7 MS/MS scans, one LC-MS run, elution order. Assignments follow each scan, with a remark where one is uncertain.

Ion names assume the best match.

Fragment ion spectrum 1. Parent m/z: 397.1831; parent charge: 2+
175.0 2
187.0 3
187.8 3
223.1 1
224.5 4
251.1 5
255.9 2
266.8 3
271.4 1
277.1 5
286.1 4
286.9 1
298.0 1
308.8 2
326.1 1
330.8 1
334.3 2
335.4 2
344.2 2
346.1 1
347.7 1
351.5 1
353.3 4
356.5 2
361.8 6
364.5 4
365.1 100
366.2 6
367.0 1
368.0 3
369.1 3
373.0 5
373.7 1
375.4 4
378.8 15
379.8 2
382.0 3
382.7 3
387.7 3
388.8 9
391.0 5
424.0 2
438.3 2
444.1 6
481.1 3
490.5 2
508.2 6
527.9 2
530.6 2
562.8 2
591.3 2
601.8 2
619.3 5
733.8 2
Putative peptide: no peptide assigned

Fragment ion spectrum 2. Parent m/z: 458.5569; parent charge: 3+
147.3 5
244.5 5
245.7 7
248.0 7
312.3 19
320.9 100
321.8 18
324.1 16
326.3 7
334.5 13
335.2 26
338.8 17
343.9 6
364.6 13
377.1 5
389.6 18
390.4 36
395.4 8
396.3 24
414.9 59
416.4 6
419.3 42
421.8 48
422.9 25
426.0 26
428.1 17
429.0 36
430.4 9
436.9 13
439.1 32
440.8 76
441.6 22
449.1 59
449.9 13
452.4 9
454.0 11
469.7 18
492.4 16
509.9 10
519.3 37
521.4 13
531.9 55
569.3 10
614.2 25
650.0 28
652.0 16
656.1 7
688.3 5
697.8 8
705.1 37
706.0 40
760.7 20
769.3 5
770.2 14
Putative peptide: not identified

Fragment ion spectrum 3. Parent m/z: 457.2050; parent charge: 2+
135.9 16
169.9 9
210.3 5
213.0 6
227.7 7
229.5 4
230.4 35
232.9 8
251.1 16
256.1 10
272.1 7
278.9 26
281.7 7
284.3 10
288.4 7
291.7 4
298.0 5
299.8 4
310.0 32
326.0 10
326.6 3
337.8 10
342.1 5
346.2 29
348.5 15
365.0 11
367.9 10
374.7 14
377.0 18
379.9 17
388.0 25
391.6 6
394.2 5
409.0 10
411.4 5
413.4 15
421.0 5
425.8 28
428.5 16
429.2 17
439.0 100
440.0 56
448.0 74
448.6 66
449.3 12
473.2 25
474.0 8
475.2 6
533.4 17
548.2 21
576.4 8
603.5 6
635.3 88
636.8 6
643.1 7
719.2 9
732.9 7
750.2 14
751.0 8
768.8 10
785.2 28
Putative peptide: no peptide assigned

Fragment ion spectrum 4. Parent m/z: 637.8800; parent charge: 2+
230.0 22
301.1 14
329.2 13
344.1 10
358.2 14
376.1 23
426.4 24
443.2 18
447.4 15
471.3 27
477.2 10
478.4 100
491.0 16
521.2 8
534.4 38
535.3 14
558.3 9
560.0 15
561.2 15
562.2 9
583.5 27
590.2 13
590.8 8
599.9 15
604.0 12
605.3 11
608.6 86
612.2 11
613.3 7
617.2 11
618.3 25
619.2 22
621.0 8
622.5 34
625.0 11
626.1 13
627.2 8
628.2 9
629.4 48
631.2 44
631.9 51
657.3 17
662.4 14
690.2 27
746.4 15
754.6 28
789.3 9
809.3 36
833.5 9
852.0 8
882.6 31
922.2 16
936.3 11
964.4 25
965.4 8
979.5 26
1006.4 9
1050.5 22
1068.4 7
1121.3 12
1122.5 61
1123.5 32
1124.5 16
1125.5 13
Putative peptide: no reliable match

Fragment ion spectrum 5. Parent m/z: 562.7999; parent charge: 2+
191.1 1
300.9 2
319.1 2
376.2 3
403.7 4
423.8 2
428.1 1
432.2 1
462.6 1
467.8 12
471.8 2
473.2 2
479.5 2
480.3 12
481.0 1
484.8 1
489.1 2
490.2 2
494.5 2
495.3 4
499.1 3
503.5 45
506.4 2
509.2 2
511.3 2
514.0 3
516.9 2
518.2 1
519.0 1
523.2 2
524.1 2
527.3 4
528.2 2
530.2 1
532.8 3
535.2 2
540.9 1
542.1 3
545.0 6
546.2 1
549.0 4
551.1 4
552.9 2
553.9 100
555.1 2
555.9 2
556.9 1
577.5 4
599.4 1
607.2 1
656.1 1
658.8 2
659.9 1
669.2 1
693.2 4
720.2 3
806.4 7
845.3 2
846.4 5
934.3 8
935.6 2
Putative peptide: unidentified

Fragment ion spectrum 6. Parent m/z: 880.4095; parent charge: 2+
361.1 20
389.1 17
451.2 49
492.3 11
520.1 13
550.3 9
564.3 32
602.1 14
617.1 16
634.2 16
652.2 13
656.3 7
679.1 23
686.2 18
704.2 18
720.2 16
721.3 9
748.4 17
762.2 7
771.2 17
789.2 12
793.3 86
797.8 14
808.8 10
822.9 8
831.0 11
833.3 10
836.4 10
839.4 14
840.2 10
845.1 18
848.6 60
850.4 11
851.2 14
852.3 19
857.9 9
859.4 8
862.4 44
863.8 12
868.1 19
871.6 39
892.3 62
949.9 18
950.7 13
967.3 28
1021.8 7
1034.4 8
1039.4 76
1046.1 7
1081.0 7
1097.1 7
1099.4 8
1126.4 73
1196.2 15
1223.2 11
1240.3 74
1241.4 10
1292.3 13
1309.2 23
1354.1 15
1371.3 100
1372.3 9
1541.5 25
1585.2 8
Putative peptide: unidentified

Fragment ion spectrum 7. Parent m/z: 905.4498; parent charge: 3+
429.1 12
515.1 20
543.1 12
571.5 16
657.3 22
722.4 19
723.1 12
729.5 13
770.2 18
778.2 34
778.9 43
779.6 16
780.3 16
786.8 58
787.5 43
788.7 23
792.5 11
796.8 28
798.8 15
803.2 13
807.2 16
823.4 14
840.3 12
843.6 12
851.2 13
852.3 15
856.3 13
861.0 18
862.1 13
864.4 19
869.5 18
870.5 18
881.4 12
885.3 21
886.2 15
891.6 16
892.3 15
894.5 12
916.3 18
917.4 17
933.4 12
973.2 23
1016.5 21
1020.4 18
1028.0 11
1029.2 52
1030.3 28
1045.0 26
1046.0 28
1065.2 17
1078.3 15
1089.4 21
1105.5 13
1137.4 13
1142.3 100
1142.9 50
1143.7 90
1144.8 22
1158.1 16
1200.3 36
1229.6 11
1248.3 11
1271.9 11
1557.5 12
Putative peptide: unknown

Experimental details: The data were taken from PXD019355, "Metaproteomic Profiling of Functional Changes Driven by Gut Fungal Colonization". The sample is from Mus musculus. Experimental condition: material: jejunal tissue. Protein cleavage by trypsin. Instrument: Orbitrap Fusion Lumos (fragmentation by CID). Fragment masses are of low resolution, good to about 0.5 m/z.